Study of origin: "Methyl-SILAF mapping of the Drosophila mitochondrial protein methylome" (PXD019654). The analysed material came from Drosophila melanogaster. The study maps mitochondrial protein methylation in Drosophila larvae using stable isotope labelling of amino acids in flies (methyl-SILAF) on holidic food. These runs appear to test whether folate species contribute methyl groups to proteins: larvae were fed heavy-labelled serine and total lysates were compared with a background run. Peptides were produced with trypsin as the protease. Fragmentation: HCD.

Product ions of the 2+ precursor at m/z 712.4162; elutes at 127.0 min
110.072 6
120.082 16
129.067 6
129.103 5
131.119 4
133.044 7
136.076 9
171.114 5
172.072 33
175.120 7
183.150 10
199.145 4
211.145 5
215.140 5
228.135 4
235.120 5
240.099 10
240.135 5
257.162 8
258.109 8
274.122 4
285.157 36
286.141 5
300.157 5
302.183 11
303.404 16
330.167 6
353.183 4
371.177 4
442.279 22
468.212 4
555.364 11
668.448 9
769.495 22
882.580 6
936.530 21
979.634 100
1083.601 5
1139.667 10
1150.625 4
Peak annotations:
- y1, 175.120
- y4, 442.279
- y5, 555.364
- y6, 668.448
- y7, 769.495
- y8, 882.580
- y9, 979.634
- y10, 1139.667
- b2, 172.072
- b3, 285.157
- a3, 257.162
- internal-LG, 171.114
- internal-PI-CO, 183.150
- internal-PI, 211.145
- internal-IT, 215.140
- internal-NL, 228.135
- internal-LC(cam), 274.122
- internal-LC(cam)P, 371.177
- imm(C(cam)), 133.044
Peptide: GNLC(cam)PITILPLGR - 0.90
Elemental formula: C63H110N18O17S
Bond coverage: 9 of 12
Residues whose order the peaks leave open: G1-N2, P10-G12